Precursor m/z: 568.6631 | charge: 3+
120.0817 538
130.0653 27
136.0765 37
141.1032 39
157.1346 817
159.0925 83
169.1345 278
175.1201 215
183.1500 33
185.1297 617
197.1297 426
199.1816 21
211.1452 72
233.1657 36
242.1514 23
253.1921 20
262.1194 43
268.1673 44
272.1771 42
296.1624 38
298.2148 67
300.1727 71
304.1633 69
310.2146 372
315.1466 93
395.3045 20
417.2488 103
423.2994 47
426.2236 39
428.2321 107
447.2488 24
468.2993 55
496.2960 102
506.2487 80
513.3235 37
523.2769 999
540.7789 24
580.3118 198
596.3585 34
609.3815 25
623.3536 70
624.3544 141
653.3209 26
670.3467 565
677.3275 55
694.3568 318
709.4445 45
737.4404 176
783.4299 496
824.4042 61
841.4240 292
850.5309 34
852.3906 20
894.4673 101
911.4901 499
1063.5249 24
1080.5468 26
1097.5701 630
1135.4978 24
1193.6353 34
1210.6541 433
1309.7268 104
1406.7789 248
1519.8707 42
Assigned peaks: 175.12 y(1), 426.22 y(3), 523.28 y(4), 670.35 y(5), 783.43 y(6), 911.49 y(7), 1097.57 y(8), 1210.65 y(9), 1309.73 y(10), 1406.78 y(11), 1519.87 y(12), 185.13 b(2), 298.21 b(3), 506.25 y(4)-NH3, 653.32 y(5)-NH3, 894.47 y(7)-NH3, 1080.55 y(8)-NH3, 540.78 y(8)-NH3++, 1193.64 y(9)-NH3, 157.13 a(2), 169.13 int PV-CO, 183.15 int LP-CO, 197.13 int PV, 211.15 int LP, 242.15 int QL, 272.18 int LW-CO, 300.17 int LW, 310.21 int LPV, 315.15 int WQ, 423.30 int ILPV, 428.23 int LWQ, 496.30 int PVLW, 624.35 int PVLWQ, 737.44 int PVLWQL, 120.08 immonium F, 159.09 immonium W
Ranking:
* AILPVLWQLFPNHR [0.99]
Molecular formula: C83H126N22O17 | Calculated mass: 1702.9671 Da | Precursor error: +0.2 ppm | Explained intensity: 83% | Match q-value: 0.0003 | Order taken from the database: A1-I2, N12-H13

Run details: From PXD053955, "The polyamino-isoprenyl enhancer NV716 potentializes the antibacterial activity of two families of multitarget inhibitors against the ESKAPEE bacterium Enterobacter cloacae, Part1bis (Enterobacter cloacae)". Sample: Enterobacter cloacae. Digestion enzyme: trypsin. Instrument: Q Exactive Plus. Multiply charged fragments may be listed at their singly charged m/z, since the data were charge-deconvoluted.